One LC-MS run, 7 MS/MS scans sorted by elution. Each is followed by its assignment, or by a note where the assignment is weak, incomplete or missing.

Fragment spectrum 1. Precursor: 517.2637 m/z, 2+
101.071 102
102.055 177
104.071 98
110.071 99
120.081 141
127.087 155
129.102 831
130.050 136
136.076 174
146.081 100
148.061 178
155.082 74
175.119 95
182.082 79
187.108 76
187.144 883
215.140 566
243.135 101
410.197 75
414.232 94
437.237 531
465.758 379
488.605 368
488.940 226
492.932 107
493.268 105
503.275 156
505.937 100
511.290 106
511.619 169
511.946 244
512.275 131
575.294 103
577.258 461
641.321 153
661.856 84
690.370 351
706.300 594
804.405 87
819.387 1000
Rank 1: TLLEGEESR
How sure: 0.90
Other contenders: -
Mods: none; Formula: C42H72N12O18; Share of listed intensity explained: 40%; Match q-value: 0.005; Precursor neutral mass: 1032.513 Da; Order taken from the database: T1-L2, G5-S8
Matched peaks: {"175.119": "y1", "577.258": "y5", "706.300": "y6", "819.387": "y7", "410.197": "y7 2+", "215.140": "b2", "187.144": "a2", "102.055": "immonium E"}

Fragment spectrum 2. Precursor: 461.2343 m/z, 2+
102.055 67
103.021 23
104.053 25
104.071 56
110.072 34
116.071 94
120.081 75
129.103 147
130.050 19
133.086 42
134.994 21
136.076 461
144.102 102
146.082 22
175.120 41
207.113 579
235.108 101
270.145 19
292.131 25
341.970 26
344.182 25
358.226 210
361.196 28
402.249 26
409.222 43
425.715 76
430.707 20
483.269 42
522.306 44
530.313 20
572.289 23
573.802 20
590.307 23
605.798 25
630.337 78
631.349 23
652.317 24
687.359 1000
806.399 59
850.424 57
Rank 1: AYGFRGPGP
How sure: 0.95
Other contenders: -
Mods: none; Formula: C43H60N12O11; Share of listed intensity explained: 71%; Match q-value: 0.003; Precursor neutral mass: 920.454 Da; Order taken from the database: R5-G6, P7-G8
Matched peaks: {"116.071": "y1", "270.145": "y3", "483.269": "y5", "630.337": "y6", "687.359": "y7", "344.182": "y7 2+", "850.424": "y8", "425.715": "y8 2+", "235.108": "b2", "292.131": "b3", "652.317": "b6", "806.399": "b8", "207.113": "a2", "361.196": "internal-GFR", "120.081": "immonium F", "136.076": "immonium Y"}

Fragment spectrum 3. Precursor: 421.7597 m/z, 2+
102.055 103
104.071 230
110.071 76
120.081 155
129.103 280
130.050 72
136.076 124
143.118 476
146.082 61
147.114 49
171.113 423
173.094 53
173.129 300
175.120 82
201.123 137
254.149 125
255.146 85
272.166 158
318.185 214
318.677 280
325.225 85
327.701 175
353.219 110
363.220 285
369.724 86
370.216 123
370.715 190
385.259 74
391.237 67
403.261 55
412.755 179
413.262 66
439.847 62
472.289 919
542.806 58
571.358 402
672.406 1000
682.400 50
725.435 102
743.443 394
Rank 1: VATVSLPR
How sure: 0.99
Other contenders: -
Mods: none; Formula: C37H67N11O11; Share of listed intensity explained: 67%; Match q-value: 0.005; Precursor neutral mass: 841.505 Da; Order taken from the database: L6-P7
Matched peaks: {"175.120": "y1", "385.259": "y3", "472.289": "y4", "571.358": "y5", "672.406": "y6", "743.443": "y7", "171.113": "b2", "255.146": "y2-NH3", "327.701": "y6-H2O 2+", "725.435": "y7-H2O", "363.220": "y7-H2O 2+", "254.149": "b3-H2O", "353.219": "b4-H2O", "143.118": "a2", "412.755": "precursor-H2O 2+", "173.094": "internal-AT", "173.129": "internal-TV-CO", "201.123": "internal-TV"}

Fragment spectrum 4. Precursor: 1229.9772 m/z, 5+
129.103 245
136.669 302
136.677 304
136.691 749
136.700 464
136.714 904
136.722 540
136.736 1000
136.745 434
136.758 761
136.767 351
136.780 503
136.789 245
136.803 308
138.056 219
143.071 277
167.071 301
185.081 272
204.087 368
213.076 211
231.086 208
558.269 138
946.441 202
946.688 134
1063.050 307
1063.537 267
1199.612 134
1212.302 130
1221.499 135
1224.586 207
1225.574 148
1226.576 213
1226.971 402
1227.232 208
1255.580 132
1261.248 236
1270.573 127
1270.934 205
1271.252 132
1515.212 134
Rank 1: no peptide assigned
Precursor neutral mass: 6144.850 Da

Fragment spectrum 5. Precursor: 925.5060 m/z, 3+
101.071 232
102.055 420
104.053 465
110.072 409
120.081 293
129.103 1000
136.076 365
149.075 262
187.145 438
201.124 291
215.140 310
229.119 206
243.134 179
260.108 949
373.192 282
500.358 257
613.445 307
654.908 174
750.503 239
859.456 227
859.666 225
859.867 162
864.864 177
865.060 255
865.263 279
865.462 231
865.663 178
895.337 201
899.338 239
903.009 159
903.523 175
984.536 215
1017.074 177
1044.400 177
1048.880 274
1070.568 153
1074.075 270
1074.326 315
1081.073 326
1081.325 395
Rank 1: none found
Precursor neutral mass: 2773.496 Da

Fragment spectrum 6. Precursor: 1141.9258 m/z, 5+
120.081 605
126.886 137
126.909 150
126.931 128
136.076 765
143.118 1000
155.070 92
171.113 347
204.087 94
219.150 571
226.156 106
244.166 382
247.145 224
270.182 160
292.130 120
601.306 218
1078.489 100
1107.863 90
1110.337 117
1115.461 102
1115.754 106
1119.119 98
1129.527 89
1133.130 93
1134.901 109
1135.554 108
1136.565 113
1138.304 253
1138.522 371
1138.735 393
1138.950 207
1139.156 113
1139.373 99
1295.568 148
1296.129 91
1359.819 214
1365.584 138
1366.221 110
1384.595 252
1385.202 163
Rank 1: not identified
Precursor neutral mass: 5704.593 Da

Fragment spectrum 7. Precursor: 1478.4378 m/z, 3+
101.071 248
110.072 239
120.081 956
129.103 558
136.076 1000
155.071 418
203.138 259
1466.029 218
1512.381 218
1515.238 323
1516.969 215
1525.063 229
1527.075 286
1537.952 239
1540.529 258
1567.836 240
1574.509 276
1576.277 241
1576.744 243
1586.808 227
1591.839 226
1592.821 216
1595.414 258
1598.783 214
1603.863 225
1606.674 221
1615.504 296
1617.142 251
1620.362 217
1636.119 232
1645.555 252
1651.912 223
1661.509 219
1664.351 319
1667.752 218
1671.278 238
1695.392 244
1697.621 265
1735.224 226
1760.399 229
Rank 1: no confident match
Precursor neutral mass: 4432.292 Da

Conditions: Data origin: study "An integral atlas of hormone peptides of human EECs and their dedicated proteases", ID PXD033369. Species sampled: Homo sapiens. Sample details: genotype: wild type. The peptides were analyzed without enzymatic digestion. The mass spectrometer used for acquisition was Orbitrap Exploris 480.